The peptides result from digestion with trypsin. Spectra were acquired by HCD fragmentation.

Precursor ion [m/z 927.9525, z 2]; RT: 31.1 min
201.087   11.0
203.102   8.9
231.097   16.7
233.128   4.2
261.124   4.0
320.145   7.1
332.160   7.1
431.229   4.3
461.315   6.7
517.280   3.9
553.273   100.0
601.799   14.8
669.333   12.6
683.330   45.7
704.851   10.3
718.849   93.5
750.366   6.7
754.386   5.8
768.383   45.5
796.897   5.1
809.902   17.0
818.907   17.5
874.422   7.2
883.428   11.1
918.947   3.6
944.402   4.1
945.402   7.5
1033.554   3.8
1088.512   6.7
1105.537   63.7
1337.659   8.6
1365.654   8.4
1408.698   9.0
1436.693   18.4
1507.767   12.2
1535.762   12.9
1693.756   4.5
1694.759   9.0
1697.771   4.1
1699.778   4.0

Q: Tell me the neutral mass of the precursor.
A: Neutral mass = 2 × (m/z − 1.00728) = 1853.890 Da.

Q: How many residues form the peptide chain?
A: Number of residues: 14.

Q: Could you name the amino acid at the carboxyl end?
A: The residue is alanine (A).

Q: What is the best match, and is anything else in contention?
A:
1. [TMTpro]-RPSANC[Carbamidomethyl]DPYAVTEA - 0.99

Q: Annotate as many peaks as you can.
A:
- y(2)-H2O+, 201.087
- internal-TE-CO, 203.102
- internal-TE, 231.097
- internal-PY-CO, 233.128
- internal-PY, 261.124
- y(3)+, 320.145
- internal-PYA, 332.160
- internal-PYAV, 431.229
- b(1)+, 461.315
- b(7)++, 553.273
- b(8)++, 601.799
- b(9)++, 683.330
- b(10)++, 718.849
- y(7)+, 750.366
- b(11)++, 768.383
- b(12)-H2O++, 809.902
- b(12)++, 818.907
- b(13)-H2O++, 874.422
- b(13)++, 883.428
- parent-H2O++, 918.947
- b(7)-NH3+, 1088.512
- b(7)+, 1105.537
- a(9)+, 1337.659
- b(9)+, 1365.654
- a(10)+, 1408.698
- b(10)+, 1436.693
- a(11)+, 1507.767
- b(11)+, 1535.762

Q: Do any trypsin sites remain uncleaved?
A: None were missed.

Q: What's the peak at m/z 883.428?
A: The ion b(13)++ gives the peak at m/z 883.428; it corresponds to the first 13 residues (RPSANCDPYAVTE), charge 2+.

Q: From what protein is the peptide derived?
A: Glutamine synthetase (Glul, P15105), residues 341 to 354 (other genes whose proteins hold it: 1).